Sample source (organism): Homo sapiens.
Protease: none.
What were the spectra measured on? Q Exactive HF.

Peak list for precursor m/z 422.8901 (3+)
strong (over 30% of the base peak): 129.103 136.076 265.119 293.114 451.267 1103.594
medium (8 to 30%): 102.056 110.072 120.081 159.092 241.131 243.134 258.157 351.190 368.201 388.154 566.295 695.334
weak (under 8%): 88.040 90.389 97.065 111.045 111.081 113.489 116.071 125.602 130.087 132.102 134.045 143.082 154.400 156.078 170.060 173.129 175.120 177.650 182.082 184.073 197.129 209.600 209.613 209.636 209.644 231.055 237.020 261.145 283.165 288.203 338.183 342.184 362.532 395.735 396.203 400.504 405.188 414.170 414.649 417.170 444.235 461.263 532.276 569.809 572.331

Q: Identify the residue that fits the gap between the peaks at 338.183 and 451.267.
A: The residue matching the gap of 113.084 is leucine or isoleucine (L/I), residue mass 113.084.

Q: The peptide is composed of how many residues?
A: A total of 9 residues.

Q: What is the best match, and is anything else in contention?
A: {"TRWKEDIRY": 0.99}

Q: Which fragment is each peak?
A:
mz,ion
136.076,imm. Y
451.267,y3
566.295,y4
695.334,y5
258.157,b2
351.190,b5^2+
241.131,b2-17
102.056,imm. E
159.092,imm. W
572.331,b4
338.183,y2
444.235,b3
342.184,b5-18^2+
88.040,imm. D
182.082,y1

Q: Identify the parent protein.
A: Myb/SANT-like DNA-binding domain-containing protein 2 (MSANTD2, Q6P1R3), residues 322 to 330.

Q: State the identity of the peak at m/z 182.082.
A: The ion observed at m/z 182.082 is y1. It represents the last residue (Y), charge 1+.

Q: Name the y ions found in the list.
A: y1, y2, y3, y4 and y5.

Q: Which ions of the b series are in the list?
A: b2, b3, b4 and b5.